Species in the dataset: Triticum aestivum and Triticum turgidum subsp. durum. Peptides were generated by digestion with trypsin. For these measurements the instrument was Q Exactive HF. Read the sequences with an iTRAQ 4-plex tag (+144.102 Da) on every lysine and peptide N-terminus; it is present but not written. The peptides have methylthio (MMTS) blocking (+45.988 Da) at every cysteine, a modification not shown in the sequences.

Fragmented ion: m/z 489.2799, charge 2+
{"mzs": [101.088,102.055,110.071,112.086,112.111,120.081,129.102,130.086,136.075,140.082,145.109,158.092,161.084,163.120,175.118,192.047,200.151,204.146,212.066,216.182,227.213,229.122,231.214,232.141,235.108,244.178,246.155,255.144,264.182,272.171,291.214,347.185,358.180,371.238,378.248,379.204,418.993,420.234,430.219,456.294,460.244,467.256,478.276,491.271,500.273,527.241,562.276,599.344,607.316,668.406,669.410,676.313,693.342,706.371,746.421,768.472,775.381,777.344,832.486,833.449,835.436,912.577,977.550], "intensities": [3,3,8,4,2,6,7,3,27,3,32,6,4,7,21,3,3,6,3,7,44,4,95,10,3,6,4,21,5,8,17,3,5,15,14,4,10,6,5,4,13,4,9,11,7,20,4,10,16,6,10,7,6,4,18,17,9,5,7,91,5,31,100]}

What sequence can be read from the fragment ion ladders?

Charge 2+ and m/z 489.2799 put the neutral mass of the precursor at 976.545 Da.

y ladder from the C-terminus, baseline water + proton = 19.018:
y1 175.118: +156.100 = R
y2 272.171: +97.053 = P
y3 371.238: +99.067 = V
y4 500.273: +129.035 = E
y5 599.344: +99.071 = V
y6 746.421: +147.077 = F
The last y ion falls 231.13 short of MH+, which corresponds to S with the terminal +144.10

With a proton (1.007) as the starting point, the b ladder from the N-terminus reads:
b1 232.141: +231.134 = S with the terminal +144.10
b2 379.204: +147.063 = F
b3 478.276: +99.072 = V
b4 607.316: +129.040 = E
Gap from the last b ion to MH+ - H2O: 352.23 = an unresolved gap

The matched peptide is SFVEVPR, calculated mass 976.546 Da.

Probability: 99%
Assigned peaks:
102.06: imm. E
112.09: imm. R-NH3
120.08: imm. F
145.11: intact tag
158.09: y1-NH3+
175.12: y1+
204.15: a1+
232.14: b1+
255.14: y2-NH3+
272.17: y2+
371.24: y3+
379.20: b2+
478.28: b3+
500.27: y4+
599.34: y5+
607.32: b4+
746.42: y6+
977.55: precursor+